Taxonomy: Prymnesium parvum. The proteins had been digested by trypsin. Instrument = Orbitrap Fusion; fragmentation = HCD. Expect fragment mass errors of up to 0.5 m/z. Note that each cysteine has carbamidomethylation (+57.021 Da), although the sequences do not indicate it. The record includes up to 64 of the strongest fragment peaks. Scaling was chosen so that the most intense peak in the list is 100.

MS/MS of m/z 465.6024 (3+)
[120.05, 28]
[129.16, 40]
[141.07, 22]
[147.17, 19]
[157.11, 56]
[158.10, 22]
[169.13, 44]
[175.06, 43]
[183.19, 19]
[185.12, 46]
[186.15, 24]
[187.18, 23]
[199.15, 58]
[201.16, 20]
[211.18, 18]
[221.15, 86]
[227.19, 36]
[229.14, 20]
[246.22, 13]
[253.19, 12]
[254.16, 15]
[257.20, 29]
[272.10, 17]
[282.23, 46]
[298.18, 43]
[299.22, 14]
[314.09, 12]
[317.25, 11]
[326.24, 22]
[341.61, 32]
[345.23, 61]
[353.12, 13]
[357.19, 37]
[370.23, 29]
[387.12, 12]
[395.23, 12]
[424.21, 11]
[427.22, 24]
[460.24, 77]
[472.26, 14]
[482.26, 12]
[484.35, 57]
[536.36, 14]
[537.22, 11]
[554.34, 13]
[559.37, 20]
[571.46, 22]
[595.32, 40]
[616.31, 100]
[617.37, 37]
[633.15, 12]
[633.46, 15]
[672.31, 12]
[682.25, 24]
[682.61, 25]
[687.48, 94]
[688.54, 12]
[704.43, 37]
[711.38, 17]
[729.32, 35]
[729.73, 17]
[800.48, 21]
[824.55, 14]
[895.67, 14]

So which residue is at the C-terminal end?
The residue is arginine (R).

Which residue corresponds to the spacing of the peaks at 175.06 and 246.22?
gap=71.16; residue=alanine (A); residue mass=71.04

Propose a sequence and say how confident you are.
LLAEPALAGVDVAR [99%]

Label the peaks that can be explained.
157.11  y1-H2O
175.06  y1
199.15  a2
227.19  b2
229.14  y2-NH3
246.22  y2
298.18  b3
345.23  y3
427.22  b4
460.24  y4
559.37  y5
595.32  b6
616.31  y6
617.37  y6 M+1
687.48  y7
688.54  y7 M+1
800.48  y8